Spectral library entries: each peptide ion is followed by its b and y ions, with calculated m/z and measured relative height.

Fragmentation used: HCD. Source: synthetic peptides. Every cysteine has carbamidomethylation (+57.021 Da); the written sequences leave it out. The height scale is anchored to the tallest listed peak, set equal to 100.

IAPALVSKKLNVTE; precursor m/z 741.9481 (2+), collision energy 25
148.060 2 (y1), 185.128 4 (b2),
249.108 3 (y2), 282.181 4 (b3),
353.218 4 (b4), 462.219 1 (y4),
466.302 6 (b5), 565.371 4 (b6),
565.843 2 (y10^2+), 568.364 1 (b11^2+),
617.898 7 (b12^2+), 649.888 100 (y12^2+),
668.422 3 (b13^2+), 685.406 11 (y13^2+),
703.398 3 (y6), 831.493 2 (y7),
908.593 1 (b9), 918.525 8 (y8),
1017.594 9 (y9), 1021.677 2 (b10),
1130.678 3 (y10), 1135.720 1 (b11),
1201.715 1 (y11), 1298.768 2 (y12)

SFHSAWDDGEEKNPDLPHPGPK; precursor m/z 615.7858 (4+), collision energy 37
147.113 26 (y1), 244.166 23 (y2),
301.187 15 (y3), 316.679 8 (y6^2+),
372.167 17 (b3), 398.240 100 (y4),
459.199 6 (b4), 530.236 16 (b5),
535.299 12 (y5), 582.276 8 (y16^3+),
600.330 7 (y11^2+), 632.352 48 (y6),
716.315 6 (b6), 745.436 15 (y7),
752.310 6 (b13^2+), 831.342 6 (b7),
860.462 6 (y8), 957.515 28 (y9),
1071.558 16 (y10), 1132.433 6 (b10)

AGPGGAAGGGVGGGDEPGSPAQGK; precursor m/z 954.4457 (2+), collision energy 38
129.066 2 (b2), 147.113 5 (y1),
204.134 17 (y2), 226.119 5 (b3),
283.140 32 (b4), 332.193 23 (y3),
340.162 25 (b5), 403.230 13 (y4),
411.199 27 (b6), 500.283 100 (y5),
539.257 5 (b8), 587.315 13 (y6),
644.336 7 (y7), 653.300 4 (b10),
741.389 58 (y8), 752.369 3 (b11),
866.411 1 (b13), 870.432 6 (y9),
890.416 1 (y22^2+), 985.458 1 (y10),
1038.460 1 (b15), 1042.480 3 (y11),
1099.501 2 (y12), 1156.523 9 (y13),
1167.503 2 (b16), 1255.591 1 (y14),
1312.613 1 (y15), 1369.634 2 (y16),
1426.656 4 (y17), 1497.693 2 (y18),
1682.773 1 (y21)

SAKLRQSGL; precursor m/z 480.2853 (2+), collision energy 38
132.102 33 (y1), 159.076 26 (b2),
401.251 25 (y7^2+), 436.769 23 (y8^2+),
560.315 45 (y5), 673.399 100 (y6),
801.494 83 (y7)

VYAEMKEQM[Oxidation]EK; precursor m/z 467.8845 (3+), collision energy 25
147.113 1 (y1), 263.139 9 (b2),
276.155 1 (y2), 334.176 1 (b3),
404.697 2 (y6^2+), 423.191 1 (y3),
463.219 1 (b4), 470.217 12 (y7^2+),
534.739 7 (y8^2+), 551.249 2 (y4),
570.257 100 (y9^2+), 651.789 62 (y10^2+),
680.292 5 (y5), 808.387 3 (y6),
939.427 3 (y7), 1068.470 1 (y8)

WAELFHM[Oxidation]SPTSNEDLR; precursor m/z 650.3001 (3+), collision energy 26
175.119 11 (y1), 258.124 32 (b2),
288.203 53 (y2), 387.166 14 (b3),
403.230 10 (y3), 466.228 22 (y8^2+),
500.250 2 (b4), 509.726 8 (b8^2+),
532.273 11 (y4), 583.261 3 (y10^2+),
646.315 13 (y5), 647.319 4 (b5),
651.791 27 (y11^2+), 652.292 14 (b11^2+),
725.325 28 (y12^2+), 733.348 28 (y6),
781.867 32 (y13^2+), 831.349 3 (b14^2+),
834.395 18 (y7), 846.388 85 (y14^2+),
881.907 100 (y15^2+), 931.448 37 (y8),
1018.480 26 (y9), 1165.515 10 (y10)

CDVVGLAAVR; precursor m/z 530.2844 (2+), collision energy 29
175.119 6 (y1), 274.187 2 (y2),
276.065 57 (b2), 345.224 5 (y3),
375.133 68 (b3), 416.262 15 (y4),
474.202 4 (b4), 529.346 9 (y5),
531.223 2 (b5), 586.367 100 (y6),
685.436 70 (y7), 784.504 30 (y8),
899.531 8 (y9)

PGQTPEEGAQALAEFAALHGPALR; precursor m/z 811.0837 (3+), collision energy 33
155.081 19 (b2), 175.119 28 (y1),
283.140 72 (b3), 288.203 4 (y2),
325.690 27 (y6^2+), 382.232 4 (y7^2+),
384.188 43 (b4), 417.751 9 (y8^2+),
453.269 9 (y9^2+), 456.293 24 (y4),
513.314 100 (y5), 526.804 8 (y10^2+),
591.325 6 (y11^2+), 610.283 6 (b6),
626.844 8 (y12^2+), 650.373 78 (y6),
683.385 13 (y13^2+), 718.904 10 (y14^2+),
739.326 6 (b7), 763.457 34 (y7),
782.933 6 (y15^2+), 818.452 4 (y16^2+),
834.494 46 (y8), 846.963 16 (y17^2+),
867.384 14 (b9), 905.532 42 (y9),
911.484 14 (y18^2+), 976.005 6 (y19^2+),
995.443 13 (b10), 1024.532 58 (y20^2+),
1052.600 37 (y10), 1066.480 22 (b11),
1075.055 10 (y21^2+), 1167.595 5 (y23^2+),
1179.564 5 (b12), 1181.643 29 (y11),
1250.601 6 (b13), 1252.680 40 (y12),
1365.764 15 (y13), 1379.644 6 (b14),
1436.801 12 (y14), 1564.859 6 (y15)

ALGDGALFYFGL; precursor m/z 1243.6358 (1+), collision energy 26
242.150 26 (b3), 336.192 37 (y3),
357.177 22 (b4), 414.198 42 (b5),
485.235 97 (b6), 598.320 80 (b7),
646.324 29 (y5), 745.388 100 (b8),
759.408 19 (y6), 908.451 82 (b9),
1055.520 35 (b10), 1059.515 15 (y10)

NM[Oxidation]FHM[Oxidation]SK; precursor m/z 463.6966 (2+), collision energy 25
147.113 14 (y1), 234.145 15 (y2),
262.086 64 (b2), 333.157 6 (y5^2+),
381.180 29 (y3), 406.675 42 (y6^2+),
409.154 9 (b3), 518.239 49 (y4),
546.213 9 (b4), 665.308 100 (y5),
693.248 7 (b5), 780.280 4 (b6),
812.343 2 (y6)

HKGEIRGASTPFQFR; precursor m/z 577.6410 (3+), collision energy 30
175.119 5 (y1), 266.161 17 (b2),
322.187 1 (y2), 323.183 1 (b3),
347.687 4 (y5^2+), 361.209 2 (b6^2+),
389.720 1 (b7^2+), 398.211 1 (y6^2+),
425.238 1 (b8^2+), 450.246 1 (y3),
452.225 5 (b4), 468.754 1 (b9^2+),
519.278 4 (b10^2+), 565.309 1 (b5),
567.804 1 (b11^2+), 583.807 1 (y10^2+),
597.314 1 (y4), 640.349 27 (y11^2+),
641.339 4 (b12^2+), 694.367 6 (y5),
704.870 2 (y12^2+), 705.368 5 (b13^2+),
733.381 100 (y13^2+), 778.902 1 (b14^2+),
795.415 1 (y6), 797.428 56 (y14^2+),
882.447 1 (y7), 953.484 1 (y8),
1010.505 2 (y9)

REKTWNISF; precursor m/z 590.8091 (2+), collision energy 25
166.086 42 (y1), 253.118 39 (y2),
408.212 10 (b6^2+), 464.754 100 (b7^2+),
508.270 76 (b8^2+), 701.373 10 (b5),
815.416 25 (b6), 928.500 32 (b7),
1015.532 12 (b8)